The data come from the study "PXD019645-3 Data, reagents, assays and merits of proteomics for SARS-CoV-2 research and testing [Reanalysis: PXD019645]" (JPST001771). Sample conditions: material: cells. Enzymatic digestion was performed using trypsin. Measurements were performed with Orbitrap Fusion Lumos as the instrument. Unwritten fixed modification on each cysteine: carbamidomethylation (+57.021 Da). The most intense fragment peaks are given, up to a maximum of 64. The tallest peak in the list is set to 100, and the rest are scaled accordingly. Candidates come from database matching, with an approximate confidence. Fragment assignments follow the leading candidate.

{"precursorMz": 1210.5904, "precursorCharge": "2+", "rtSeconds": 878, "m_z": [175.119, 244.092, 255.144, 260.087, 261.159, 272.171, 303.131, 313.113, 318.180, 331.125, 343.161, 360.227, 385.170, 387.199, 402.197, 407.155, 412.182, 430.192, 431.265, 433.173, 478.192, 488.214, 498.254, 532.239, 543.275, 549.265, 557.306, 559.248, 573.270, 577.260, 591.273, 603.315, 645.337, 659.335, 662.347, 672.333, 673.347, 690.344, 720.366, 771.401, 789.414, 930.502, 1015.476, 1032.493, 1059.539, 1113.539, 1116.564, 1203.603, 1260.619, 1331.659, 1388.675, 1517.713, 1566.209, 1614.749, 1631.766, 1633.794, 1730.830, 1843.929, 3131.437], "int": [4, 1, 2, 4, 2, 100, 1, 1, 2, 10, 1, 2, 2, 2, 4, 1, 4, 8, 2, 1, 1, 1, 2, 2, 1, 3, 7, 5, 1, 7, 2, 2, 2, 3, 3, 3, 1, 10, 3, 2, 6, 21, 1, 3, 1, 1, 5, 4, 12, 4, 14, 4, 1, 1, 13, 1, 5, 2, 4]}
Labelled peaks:
y_1: 175.119
internal NE: 244.092
y_2-NH3: 255.144
b_3: 260.087
internal FL: 261.159
y_2: 272.171
a_4: 303.131
b_4-H2O: 313.113
internal AVF: 318.180
b_4: 331.125
internal VNE: 343.161
internal VFL: 360.227
y_3: 387.199
a_5: 402.197
b_5-H2O: 412.182
b_5: 430.192
internal AVFL: 431.265
a_6: 549.265
y_5: 557.306
b_6-H2O: 559.248
b_6: 577.260
internal PLYGLD: 659.335
a_7: 662.347
b_7-H2O: 672.333
b_7: 690.344
y_6: 720.366
b_8-H2O: 771.401
b_8: 789.414
y_8: 930.502
b_10-NH3: 1015.476
b_10: 1032.493
y_9: 1059.539
y_10: 1116.564
y_11: 1203.603
y_12: 1260.619
y_13: 1331.659
y_14: 1388.675
y_15: 1517.713
y_16-NH3: 1614.749
y_16: 1631.766
y_17: 1730.830
y_18: 1843.929
Hits:
1. SGDAVFLVNEGAGSGEPLYGLDPR	0.99
Modified residues: none
Chemical formula: C106H162N28O37
Monoisotopic mass: 2419.1656 Da
Intensity explained: 92%
Bonds covered: 19 of 23
Measured neutral mass: 2419.166 Da
Order taken from the database: S1-D3, P17-L18, G20-L21